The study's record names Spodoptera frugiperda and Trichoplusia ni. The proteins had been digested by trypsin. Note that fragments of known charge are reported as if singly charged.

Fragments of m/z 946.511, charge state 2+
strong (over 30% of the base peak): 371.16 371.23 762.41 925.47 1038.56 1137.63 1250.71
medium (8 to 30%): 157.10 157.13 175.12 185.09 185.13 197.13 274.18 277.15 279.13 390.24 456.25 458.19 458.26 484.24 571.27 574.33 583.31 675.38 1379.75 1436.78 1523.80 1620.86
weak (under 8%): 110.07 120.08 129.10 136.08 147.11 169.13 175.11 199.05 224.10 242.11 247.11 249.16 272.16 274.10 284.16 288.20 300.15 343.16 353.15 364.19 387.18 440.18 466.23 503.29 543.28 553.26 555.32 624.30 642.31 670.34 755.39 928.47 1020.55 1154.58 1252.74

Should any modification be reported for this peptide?
Modifications to report: none.

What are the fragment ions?
175.12 y1 +R; 288.20 y2 +I; 503.29 y4 +TN; 574.33 y5 +A; 675.38 y6 +T; 762.41 y7 +S; 925.47 y8 +Y; 1038.56 y9 +I; 1137.63 y10 +V; 1250.71 y11 +L; 1379.75 y12 +E; 1436.78 y13 +G; 1523.80 y14 +S; 1620.86 y15 +P; 185.13 b2 +AL; 272.16 b3 +S; 456.25 b5 +PS; 642.31 b7 +GE; 755.39 b8 +L; 1020.55 y9-H2O; 624.30 b7-H2O; 157.13 a2; 157.10 int. SP-CO; 185.09 int. SP; 224.10 int. PSG-H2O; 242.11 int. PSG; 249.16 int. IY-CO; 274.10 int. SGE; 277.15 int. IY; 300.15 int. GEL; 364.19 int. IYS; 371.16 int. PSGE; 387.18 int. SGEL; 484.24 int. PSGEL; 583.31 int. PSGELV; 136.08 Imm-Y

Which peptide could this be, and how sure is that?
* ALSPSGELVIYSTATNIR: 0.99

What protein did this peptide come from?
U3 small nucleolar RNA-associated protein 4 homolog (LOC118281741, A0A9R0F7H1, Spodoptera frugiperda), residues 423 to 440; it is shared, with other genes numbering 1.

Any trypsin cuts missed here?
The peptide contains none.

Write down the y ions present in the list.
y1, y2, y4, y5, y6, y7, y8, y9, y10, y11, y12, y13, y14 and y15.